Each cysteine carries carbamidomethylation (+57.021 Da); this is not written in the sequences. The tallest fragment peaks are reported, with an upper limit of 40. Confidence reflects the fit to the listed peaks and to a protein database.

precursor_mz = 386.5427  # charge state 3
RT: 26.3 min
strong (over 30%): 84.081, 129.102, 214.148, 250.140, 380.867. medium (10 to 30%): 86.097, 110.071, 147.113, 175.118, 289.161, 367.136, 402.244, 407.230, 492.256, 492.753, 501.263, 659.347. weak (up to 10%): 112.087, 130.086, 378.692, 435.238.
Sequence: ARRDQELNR 99%
Share of listed intensity explained: 58%
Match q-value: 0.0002
Protein match: Nucleoprotein/polynucleotide-associated enzyme (PP_1658, Q88MB6)
Fragment matches: 86.097: Imm-L/I; 112.087: Imm-R-17; 175.118: y1; 250.140: b4^2; 289.161: y2; 378.692: b6^2; 380.867: parent-17^3; 402.244: y3; 435.238: b7^2; 492.256: b8^2; 492.753: b8^2 13C; 659.347: y5

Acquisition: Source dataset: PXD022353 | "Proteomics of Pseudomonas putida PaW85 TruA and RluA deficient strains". The sample derives from Pseudomonas putida KT2440. Sample conditions: strain: PaW85 (KT2440 isogenic); material: whole cells; genotype: truA deletion; medium: M9 glucose + casamino acids; time: mid-log phase. The digesting enzyme was trypsin. Run on LTQ Orbitrap XL.